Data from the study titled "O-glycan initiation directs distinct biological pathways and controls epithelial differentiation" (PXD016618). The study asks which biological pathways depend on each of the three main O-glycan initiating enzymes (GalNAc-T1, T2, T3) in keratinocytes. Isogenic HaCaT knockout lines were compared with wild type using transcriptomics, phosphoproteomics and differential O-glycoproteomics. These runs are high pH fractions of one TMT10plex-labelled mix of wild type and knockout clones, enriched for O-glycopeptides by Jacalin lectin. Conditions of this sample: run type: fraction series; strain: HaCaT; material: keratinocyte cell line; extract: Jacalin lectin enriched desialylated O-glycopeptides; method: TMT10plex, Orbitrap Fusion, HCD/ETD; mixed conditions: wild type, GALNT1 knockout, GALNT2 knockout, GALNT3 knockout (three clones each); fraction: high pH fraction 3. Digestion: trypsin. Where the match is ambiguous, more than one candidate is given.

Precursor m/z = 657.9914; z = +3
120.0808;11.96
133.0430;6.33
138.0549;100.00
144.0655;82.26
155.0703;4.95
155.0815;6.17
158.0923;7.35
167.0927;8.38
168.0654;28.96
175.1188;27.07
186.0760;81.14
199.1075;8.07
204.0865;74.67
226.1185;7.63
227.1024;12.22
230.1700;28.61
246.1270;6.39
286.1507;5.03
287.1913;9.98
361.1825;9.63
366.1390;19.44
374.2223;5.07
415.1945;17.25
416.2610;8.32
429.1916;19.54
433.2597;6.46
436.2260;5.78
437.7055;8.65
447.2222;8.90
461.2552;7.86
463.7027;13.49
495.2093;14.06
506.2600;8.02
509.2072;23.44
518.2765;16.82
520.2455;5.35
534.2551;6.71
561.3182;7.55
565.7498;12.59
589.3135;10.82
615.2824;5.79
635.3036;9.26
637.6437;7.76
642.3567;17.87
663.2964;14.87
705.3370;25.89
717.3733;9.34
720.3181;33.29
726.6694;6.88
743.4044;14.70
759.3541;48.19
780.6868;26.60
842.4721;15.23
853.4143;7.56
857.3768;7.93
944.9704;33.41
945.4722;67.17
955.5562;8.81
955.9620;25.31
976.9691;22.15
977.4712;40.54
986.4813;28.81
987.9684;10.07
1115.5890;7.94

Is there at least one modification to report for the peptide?
Yep: a TMT 6/10/11-plex tag on the N-terminus, carbamidomethylation on C2 and carbamidomethylation on C7.

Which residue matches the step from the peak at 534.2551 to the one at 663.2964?
Taking the difference yields 129.0413, in agreement with glutamate (E), residue mass 129.0426.

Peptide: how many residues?
15 residues.

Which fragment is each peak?
b5 (720.3181) | parent++ (986.4813) | cleaved tag (230.1700) | y1 (175.1188) | b7++ (509.2072) | b6++ (429.1916) | y5 (642.3567) | y7 (842.4721) | b4 (663.2964) | y6 (743.4044) | b8++ (565.7498) | b1 (287.1913) | a4 (635.3036) | b2 (447.2222) | y8 (955.5562) | y3 (416.2610) | a3 (506.2600) | y9 (1115.5890) | b6 (857.3768) | y1-NH3 (158.0923) | b3 (534.2551) | imm(C(cam)) (133.0430) | b9++ (615.2824) | y2-NH3 (286.1507)

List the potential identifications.
(tmt)-GC(cam)SEGHC(cam)LVTPEIQR
Confidence: confident, 99%

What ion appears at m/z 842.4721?
Assignment for m/z 842.4721: y7, i.e. the last 7 residues (VTPEIQR), charge 1+.